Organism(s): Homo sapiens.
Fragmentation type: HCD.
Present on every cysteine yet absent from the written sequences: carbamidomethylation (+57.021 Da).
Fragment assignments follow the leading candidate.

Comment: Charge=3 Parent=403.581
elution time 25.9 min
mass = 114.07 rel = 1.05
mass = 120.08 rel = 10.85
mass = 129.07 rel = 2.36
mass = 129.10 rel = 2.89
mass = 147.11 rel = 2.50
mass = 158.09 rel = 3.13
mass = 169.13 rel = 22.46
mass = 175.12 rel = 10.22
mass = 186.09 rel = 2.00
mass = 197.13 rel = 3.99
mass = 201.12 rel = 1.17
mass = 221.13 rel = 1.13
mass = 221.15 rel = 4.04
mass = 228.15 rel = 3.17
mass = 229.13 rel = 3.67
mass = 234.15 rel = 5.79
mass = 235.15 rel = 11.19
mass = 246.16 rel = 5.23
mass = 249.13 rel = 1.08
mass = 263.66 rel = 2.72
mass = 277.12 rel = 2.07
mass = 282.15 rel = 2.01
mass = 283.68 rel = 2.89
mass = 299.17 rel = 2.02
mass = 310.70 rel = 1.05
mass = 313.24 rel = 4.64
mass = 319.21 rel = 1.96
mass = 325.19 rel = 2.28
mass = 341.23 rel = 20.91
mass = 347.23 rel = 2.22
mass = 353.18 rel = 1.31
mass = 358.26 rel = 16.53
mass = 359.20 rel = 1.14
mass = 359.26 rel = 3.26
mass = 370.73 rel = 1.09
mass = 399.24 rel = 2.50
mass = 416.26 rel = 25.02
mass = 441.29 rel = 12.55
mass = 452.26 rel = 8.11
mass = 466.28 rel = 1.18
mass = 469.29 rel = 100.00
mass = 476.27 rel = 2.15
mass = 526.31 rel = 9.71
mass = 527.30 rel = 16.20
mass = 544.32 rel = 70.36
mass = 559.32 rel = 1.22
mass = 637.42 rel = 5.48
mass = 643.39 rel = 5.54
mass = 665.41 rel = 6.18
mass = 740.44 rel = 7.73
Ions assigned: 175.12 y1; 246.16 y2; 416.26 y4; 544.32 y5; 643.39 y6; 740.44 y7; 370.73 y7++; 228.15 b2; 341.23 b3; 469.29 b4; 235.15 b4++; 283.68 b5++; 665.41 b6; 158.09 y1-NH3; 229.13 y2-NH3; 399.24 y4-NH3; 527.30 y5-NH3; 452.26 b4-NH3; 313.24 a3; 441.29 a4; 637.42 a6; 169.13 internal PV-CO; 186.09 internal QG; 197.13 internal PV; 299.17 internal QGL; 325.19 internal QPV
Putative IDs:
* RALQPVQGLAR | 0.99
Modifications: none
Molecular formula: C52H93N19O14
Monoisotopic mass: 1207.7149 Da
Protein match: BLOC-1-related complex subunit 6 (BORCS6, Q96GS4)
Species: Homo sapiens
Neutral mass: 1207.721 Da
Order taken from the database: R1-A2, G8-L9